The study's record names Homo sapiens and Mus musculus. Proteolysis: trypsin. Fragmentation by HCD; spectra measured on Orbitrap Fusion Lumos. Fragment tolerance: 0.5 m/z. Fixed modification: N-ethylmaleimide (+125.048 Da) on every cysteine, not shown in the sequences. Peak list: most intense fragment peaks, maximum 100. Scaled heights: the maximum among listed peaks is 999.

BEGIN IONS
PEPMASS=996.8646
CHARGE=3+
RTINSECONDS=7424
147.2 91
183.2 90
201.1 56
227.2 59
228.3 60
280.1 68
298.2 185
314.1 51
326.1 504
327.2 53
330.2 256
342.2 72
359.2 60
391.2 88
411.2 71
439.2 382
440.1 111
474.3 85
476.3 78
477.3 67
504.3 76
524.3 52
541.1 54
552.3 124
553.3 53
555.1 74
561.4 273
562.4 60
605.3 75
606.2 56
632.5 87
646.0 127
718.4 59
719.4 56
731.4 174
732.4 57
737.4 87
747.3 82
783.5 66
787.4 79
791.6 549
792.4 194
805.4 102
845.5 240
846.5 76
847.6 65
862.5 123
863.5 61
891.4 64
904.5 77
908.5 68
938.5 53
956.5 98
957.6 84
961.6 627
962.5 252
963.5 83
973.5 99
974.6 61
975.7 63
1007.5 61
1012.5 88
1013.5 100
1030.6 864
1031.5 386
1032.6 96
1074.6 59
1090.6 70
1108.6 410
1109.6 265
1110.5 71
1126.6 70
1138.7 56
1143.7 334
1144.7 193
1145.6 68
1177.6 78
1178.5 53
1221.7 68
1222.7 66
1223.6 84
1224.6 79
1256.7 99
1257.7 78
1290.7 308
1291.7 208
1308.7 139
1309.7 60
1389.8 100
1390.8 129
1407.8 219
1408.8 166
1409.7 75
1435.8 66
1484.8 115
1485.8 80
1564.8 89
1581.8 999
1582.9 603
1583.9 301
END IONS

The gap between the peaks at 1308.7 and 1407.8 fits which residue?
Here the gap is 99.1, a match for valine (V) with its residue mass of 99.1.

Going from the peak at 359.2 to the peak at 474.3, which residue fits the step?
The match is aspartate (D): gap 115.1, residue mass 115.0.

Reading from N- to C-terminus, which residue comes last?
Lysine (K).

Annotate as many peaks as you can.
y14 1581.8, y10 1030.6, b9 961.6, y14 iso1 1582.9, y14(2+) 791.6, b10 1108.6, y10 iso1 1031.5, y11 1143.7, b12-H2O or y23-H2O(2+) 1290.7, y5 561.4, b10 iso1 1109.6, b9 iso1 962.5, y8 845.5, b13 1407.8, y11 iso1 1144.7, y7 731.4, b13 iso1 1408.8, b12 1308.7, b13-NH3 1390.8, b8 862.5, y13 1484.8, b13-H2O 1389.8, y10-NH3 1013.5, y12 1256.7, y9 973.5, y9-NH3 956.5, y1 147.2, y14-NH3 1564.8, y10-H2O 1012.5, b4 391.2, b6 632.5, y4 474.3, y13 iso1 1485.8, y12 iso1 1257.7, a5 476.3, y8 iso1 846.5, b5 504.3, b10-H2O 1090.6, y11-NH3 1126.6, b11 1221.7, y9 iso1 974.6, b8 iso1 863.5, y5 iso1 562.4, b12 iso1 1309.7, y2-H2O 228.3, y3 359.2, y7 iso1 732.4

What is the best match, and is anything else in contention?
{"GLYGIKDDVFLSVPCILGQNGISDLVK": "very strong"}